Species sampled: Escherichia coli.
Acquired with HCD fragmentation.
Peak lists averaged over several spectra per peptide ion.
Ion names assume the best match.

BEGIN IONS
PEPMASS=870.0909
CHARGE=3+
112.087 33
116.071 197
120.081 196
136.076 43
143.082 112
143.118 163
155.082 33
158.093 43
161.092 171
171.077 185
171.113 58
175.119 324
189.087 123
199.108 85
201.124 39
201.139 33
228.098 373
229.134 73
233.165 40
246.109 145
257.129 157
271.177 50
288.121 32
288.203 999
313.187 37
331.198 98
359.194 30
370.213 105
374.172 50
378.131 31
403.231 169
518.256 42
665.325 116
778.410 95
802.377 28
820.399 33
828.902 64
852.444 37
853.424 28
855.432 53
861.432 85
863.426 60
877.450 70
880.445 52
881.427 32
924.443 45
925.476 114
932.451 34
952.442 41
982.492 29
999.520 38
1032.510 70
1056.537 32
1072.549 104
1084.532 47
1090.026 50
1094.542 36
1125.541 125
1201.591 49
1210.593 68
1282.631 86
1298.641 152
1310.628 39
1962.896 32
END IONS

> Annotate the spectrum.
112.087 -> Imm-R-17, 120.081 -> Imm-F, 143.118 -> internal GI-28, 155.082 -> internal GP, 158.093 -> y1-17, 161.092 -> a2, 171.077 -> b2-18, 171.113 -> internal GI, 175.119 -> y1, 189.087 -> b2, 201.124 -> internal TV, 228.098 -> b3-18, 246.109 -> b3, 271.177 -> y2-17, 288.203 -> y2, 331.198 -> a4, 359.194 -> b4, 374.172 -> internal PEF, 378.131 -> internal FDD, 403.231 -> y3, 518.256 -> y4, 665.325 -> y5, 778.410 -> y6, 852.444 -> a9, 880.445 -> b9, 925.476 -> y7, 1056.537 -> a11, 1072.549 -> y8, 1084.532 -> b11, 1090.026 -> y18(2+), 1125.541 -> y19(2+), 1201.591 -> y9, 1210.593 -> y21(2+), 1282.631 -> a13, 1298.641 -> y10, 1310.628 -> b13

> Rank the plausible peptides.
1. STGIADTVLFGPEPEFFLFDDIR with a sodium ion in place of a proton (+21.982 Da) (unlocalised) (prob. 0.99)

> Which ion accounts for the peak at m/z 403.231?
The peak at m/z 403.231 belongs to y3, i.e. the last 3 residues (DIR), charge 1+.